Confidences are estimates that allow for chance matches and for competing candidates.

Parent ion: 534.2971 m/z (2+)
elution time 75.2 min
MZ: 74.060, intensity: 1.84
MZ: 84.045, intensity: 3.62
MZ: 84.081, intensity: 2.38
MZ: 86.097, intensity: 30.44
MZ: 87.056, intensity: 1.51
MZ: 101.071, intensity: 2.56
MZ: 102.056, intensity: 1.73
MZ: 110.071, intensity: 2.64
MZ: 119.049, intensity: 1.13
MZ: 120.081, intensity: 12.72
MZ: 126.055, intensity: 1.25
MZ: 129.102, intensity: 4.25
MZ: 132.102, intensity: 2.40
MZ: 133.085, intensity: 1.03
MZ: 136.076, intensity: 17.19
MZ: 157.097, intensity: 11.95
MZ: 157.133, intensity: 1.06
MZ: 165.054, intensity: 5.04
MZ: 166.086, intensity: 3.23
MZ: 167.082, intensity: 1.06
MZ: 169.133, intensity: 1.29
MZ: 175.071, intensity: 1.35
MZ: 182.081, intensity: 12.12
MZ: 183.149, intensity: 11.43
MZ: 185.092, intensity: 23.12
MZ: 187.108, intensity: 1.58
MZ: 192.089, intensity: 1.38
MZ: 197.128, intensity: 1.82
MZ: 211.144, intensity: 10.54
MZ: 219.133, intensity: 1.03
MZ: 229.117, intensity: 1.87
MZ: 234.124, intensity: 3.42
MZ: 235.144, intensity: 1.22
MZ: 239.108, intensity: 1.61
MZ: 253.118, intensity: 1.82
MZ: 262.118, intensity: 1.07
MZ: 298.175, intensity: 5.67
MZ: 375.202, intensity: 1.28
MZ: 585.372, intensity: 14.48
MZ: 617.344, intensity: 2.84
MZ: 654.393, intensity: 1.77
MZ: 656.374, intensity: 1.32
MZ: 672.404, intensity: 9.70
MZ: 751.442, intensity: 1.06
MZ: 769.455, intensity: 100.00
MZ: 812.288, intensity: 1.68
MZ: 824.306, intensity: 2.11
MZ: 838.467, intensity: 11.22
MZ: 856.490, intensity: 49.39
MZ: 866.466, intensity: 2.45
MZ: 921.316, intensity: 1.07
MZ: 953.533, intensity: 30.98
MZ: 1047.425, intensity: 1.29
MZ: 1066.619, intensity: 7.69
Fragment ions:
y_1 +Y 182.081
y_2 +A 253.118
b_2 +NF 262.118
b_3 +I 375.202
a_1 87.056
a_2 234.124
Imm-Q-NH3 84.045
Imm-K-NH3 84.081
Imm-L/I 86.097
Imm-Q 101.071
Imm-F 120.081
Imm-Y 136.076
Assignment: NFIKAIQAY
Confidence in the match: very likely
PTMs: none | Theoretical neutral mass: 1066.5811 Da | Matched intensity: 21% | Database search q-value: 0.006 | Protein match: Calponin-3 (CNN3, Q15417) | Precursor neutral mass: 1066.580 Da

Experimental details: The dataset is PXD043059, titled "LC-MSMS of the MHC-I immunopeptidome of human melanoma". The sample under study is from Homo sapiens. The sample: extract: MHC class I immunoprecipitated peptides. Enzyme: none (no digestion step). Mass spectrometer: orbitrap.